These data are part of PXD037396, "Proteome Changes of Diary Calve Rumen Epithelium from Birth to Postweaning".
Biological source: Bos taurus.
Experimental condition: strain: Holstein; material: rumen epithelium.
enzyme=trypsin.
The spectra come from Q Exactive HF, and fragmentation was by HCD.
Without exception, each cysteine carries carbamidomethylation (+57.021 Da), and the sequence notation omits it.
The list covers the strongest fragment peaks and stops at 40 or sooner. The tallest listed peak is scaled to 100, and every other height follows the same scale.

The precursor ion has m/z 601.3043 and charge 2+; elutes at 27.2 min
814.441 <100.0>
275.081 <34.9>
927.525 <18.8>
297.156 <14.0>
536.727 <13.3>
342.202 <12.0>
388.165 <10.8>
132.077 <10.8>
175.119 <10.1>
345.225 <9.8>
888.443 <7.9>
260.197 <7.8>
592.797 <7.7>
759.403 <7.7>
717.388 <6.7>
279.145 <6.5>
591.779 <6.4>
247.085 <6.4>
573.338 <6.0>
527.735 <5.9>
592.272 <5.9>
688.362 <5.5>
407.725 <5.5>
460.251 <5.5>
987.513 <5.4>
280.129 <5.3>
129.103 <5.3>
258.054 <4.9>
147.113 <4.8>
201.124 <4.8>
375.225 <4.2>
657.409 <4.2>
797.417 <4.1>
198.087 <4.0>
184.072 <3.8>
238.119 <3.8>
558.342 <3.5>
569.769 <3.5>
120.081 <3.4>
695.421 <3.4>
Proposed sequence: NCLPDSVQIR (prob. 0.90)
Modified residues: only the fixed ones
Chemical formula: C49H84N16O17S
Calculated mass: 1200.5921 Da
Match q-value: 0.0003
Protein: Eukaryotic translation initiation factor 6 (EIF6, Q9TU47)
Residues: 86-95
Organism: Bos taurus
Precursor neutral mass: 1200.594 Da
Residues the ladder does not order: N1-C2, D5-I9
Labelled peaks:
814.441 <100.0> <y7>
275.081 <34.9> <b2>
927.525 <18.8> <y8>
297.156 <14.0> <?>
536.727 <13.3> <?>
342.202 <12.0> <?>
388.165 <10.8> <b3>
132.077 <10.8> <?>
175.119 <10.1> <y1>
345.225 <9.8> <?>
888.443 <7.9> <?>
260.197 <7.8> <?>
592.797 <7.7> <?>
759.403 <7.7> <?>
717.388 <6.7> <y6>
279.145 <6.5> <?>
591.779 <6.4> <?>
247.085 <6.4> <a2>
573.338 <6.0> <?>
527.735 <5.9> <?>
592.272 <5.9> <?>
688.362 <5.5> <?>
407.725 <5.5> <y7(2+)>
460.251 <5.5> <?>
987.513 <5.4> <?>
280.129 <5.3> <?>
129.103 <5.3> <?>
258.054 <4.9> <b2-17>
147.113 <4.8> <?>
201.124 <4.8> <?>
375.225 <4.2> <?>
657.409 <4.2> <?>
797.417 <4.1> <y7-17>
198.087 <4.0> <?>
184.072 <3.8> <?>
238.119 <3.8> <?>
558.342 <3.5> <?>
569.769 <3.5> <?>
120.081 <3.4> <?>
695.421 <3.4> <?>